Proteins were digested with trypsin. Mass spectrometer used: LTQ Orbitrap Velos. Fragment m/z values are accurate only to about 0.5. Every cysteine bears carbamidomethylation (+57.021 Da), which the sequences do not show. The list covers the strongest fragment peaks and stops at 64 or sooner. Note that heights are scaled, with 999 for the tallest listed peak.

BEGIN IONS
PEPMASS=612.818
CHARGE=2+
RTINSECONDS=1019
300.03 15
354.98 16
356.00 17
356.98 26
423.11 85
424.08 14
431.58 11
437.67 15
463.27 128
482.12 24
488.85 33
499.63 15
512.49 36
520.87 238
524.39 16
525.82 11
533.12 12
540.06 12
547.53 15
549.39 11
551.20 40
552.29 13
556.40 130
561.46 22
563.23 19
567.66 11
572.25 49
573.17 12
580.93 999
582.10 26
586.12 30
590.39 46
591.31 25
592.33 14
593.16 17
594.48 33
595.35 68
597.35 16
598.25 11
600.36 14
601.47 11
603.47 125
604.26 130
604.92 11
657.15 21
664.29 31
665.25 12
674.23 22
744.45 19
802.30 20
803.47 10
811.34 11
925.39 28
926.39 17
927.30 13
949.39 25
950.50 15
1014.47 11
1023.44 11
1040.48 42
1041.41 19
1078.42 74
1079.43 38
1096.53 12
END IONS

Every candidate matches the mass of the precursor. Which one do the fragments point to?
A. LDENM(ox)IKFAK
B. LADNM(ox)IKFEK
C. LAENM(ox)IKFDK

B, that is, LADNM(ox)IKFEK.

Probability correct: 0.99
Assigned peaks:
423.11: y_3
424.08: y_3 isotope
463.27: y_7^2
520.87: y_8^2
551.20: y_4
552.29: y_4 isotope
556.40: y_9^2
603.47: precursor-18^2
657.15: b_6-17
664.29: y_5
665.25: y_5 isotope
674.23: b_6
925.39: y_7
926.39: y_7 isotope
949.39: b_8
950.50: b_8 isotope
1040.48: y_8
1041.41: y_8 isotope
1078.42: b_9
1079.43: b_9 isotope